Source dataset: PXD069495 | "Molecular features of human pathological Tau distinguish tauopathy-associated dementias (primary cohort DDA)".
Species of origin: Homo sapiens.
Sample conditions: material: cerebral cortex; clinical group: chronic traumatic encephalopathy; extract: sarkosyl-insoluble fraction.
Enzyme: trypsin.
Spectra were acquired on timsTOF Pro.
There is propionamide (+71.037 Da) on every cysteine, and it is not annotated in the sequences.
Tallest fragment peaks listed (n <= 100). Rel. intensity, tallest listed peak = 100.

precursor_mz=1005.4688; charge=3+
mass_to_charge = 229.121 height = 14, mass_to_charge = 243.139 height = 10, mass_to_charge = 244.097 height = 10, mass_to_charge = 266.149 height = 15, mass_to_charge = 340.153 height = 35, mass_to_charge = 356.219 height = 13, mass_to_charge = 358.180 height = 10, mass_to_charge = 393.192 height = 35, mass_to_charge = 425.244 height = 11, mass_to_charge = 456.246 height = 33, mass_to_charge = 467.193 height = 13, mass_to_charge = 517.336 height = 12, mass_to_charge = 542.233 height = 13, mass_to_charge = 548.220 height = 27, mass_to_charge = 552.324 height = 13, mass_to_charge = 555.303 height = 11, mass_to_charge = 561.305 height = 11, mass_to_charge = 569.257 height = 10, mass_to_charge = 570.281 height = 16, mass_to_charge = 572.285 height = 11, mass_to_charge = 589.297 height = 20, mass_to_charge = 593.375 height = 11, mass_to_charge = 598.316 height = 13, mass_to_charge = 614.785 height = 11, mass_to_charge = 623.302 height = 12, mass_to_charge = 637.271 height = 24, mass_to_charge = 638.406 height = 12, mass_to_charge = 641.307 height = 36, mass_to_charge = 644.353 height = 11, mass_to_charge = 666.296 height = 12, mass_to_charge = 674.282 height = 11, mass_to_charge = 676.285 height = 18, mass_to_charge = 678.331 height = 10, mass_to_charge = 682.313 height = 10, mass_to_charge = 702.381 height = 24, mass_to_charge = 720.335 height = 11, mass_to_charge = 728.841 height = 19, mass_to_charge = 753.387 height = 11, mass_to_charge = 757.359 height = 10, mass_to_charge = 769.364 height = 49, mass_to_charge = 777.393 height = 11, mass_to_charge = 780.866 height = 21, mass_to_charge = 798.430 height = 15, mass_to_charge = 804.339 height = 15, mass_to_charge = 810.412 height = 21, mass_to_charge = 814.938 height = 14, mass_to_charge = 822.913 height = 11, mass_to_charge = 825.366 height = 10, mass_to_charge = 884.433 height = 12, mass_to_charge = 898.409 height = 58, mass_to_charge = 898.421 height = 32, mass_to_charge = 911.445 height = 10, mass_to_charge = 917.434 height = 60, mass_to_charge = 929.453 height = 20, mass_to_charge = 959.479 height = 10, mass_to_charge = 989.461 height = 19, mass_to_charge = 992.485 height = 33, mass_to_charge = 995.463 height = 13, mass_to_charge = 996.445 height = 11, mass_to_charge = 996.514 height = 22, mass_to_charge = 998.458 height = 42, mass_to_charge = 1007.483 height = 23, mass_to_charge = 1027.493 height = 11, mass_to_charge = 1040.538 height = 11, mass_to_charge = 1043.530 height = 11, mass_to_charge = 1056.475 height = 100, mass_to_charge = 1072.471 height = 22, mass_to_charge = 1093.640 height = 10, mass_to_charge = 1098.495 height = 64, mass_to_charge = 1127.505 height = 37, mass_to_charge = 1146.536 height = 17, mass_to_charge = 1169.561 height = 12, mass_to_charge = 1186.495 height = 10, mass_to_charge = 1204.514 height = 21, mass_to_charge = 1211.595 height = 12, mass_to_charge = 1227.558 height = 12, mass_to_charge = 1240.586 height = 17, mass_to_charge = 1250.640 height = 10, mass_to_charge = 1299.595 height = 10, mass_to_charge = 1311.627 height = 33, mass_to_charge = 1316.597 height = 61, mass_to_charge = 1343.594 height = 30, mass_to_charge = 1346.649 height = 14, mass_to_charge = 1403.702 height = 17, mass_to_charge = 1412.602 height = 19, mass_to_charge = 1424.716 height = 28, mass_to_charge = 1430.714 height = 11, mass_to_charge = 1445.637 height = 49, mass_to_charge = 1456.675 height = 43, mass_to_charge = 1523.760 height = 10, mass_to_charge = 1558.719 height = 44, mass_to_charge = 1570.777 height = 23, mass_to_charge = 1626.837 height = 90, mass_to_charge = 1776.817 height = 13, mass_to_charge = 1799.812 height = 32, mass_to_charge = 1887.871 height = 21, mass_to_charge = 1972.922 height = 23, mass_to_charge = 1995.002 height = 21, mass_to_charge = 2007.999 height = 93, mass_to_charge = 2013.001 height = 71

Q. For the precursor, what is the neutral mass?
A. The m/z less the proton mass (1.00728), all multiplied by 3, is 3013.385 Da.

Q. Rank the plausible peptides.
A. QVEVDAQQCMLEILDTAGTEQFTAM[Oxidation]R (prob. 0.99)

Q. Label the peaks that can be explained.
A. [(340.153, "b3-NH3"), (356.219, "int. LEI"), (393.192, "y3"), (456.246, "b4"), (467.193, "int. FTAM[Oxidation]"), (548.220, "int. CMLE"), (614.785, "y11++"), (623.302, "y5-H2O"), (641.307, "y5"), (728.841, "y13++"), (769.364, "y6"), (898.409, "y7"), (898.421, "b8"), (992.485, "y9-CH4SO"), (1056.475, "y9"), (1072.471, "b9"), (1127.505, "y10"), (1186.495, "b10-NH3"), (1316.597, "b11"), (1343.594, "y12"), (1445.637, "b12"), (1456.675, "y13"), (1558.719, "b13"), (1887.871, "b16")]

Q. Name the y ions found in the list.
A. y3, y5, y6, y7, y9, y10, y11, y12 and y13.

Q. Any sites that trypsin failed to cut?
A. No.

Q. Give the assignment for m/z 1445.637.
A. The signal at m/z 1445.637 is annotated b12: the first 12 residues (QVEVDAQQCMLE), charge 1+.

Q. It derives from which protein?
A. Ras-related protein Rap-1b (RAP1B, P61224), residues 43 to 68 (shared; other genes: 1).